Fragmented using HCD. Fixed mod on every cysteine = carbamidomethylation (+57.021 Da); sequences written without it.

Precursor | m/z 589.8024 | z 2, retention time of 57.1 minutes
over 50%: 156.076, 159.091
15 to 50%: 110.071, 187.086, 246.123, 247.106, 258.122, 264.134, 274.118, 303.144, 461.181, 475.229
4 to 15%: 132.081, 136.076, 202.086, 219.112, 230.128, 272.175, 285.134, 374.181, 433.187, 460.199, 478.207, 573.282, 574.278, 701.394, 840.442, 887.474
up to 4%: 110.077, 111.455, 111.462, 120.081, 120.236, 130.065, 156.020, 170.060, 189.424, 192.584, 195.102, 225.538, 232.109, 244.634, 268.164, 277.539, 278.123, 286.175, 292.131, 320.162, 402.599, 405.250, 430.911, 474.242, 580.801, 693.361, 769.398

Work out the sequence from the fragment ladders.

Precursor m/z 589.8024, charge 2+, neutral mass 1177.590 Da.

From a start of water plus a proton (19.018), the y ions read from the C-terminal end:
y1 156.076: +137.058 = H
y2 303.144: +147.068 = F
y3 374.181: +71.037 = A
y4 475.229: +101.048 = T
y6 701.394: +226.165 = maybe L/I + L/I
y7 887.474: +186.080 = W
From: last y ion; to: whole peptide (MH+); difference: 291.12 = perhaps Q + Y (order unknown)

With a proton (1.007) as the starting point, the b ladder from the N-terminus reads:
b2 292.131: +291.124 = perhaps Q + Y (order unknown)
b3 478.207: +186.076 = W

From these steps alone: [291.124]W[226.165]TAFH.

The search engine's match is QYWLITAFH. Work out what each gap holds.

- QY: calculated 291.122, observed 291.124
- LI: calculated 226.168, observed 226.165
The peptide's calculated mass is 1177.592 Da.

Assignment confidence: confident
Matched peaks: Imm-H = 110.071, Imm-F = 120.081, Imm-Y = 136.076, y1 = 156.076, Imm-W = 159.091, int AF = 219.112, a2 = 264.134, int ITA-H2O = 268.164, b2-H2O = 274.118, y2-H2O = 285.134, int ITA = 286.175, b2 = 292.131, y2 = 303.144, int TAF = 320.162, y3 = 374.181, b3-H2O = 460.199, b3-NH3 = 461.181, y4 = 475.229, b3 = 478.207, b4-H2O = 573.282, parent-H2O²⁺ = 580.801, y6 = 701.394, y7 = 887.474